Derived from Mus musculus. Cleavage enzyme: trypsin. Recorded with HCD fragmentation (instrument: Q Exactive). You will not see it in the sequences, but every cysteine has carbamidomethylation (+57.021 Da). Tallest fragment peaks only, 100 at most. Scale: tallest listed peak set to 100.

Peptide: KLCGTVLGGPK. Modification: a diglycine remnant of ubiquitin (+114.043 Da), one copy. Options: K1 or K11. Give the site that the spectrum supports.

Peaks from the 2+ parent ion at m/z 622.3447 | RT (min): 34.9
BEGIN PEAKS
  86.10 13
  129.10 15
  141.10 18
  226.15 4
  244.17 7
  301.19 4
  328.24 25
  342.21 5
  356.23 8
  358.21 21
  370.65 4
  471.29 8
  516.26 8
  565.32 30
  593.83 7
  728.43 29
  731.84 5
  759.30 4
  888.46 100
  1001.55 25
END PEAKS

A modification at K1 accounts for y8+ at 728.43, y9+ at 888.46 and y10+ at 1001.55, whereas one at K11 does not. Result: site K1, K[GG]LCGTVLGGPK.

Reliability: 0.99
Annotation:
y2+	244.17
y3+	301.19
y4+	358.21
y5+	471.29
y8+	728.43
y9+	888.46
y10+	1001.55
b2+	356.23
b3+	516.26
y1-H2O+	129.10
y2-H2O+	226.15
a2+	328.24
imm. L/I	86.10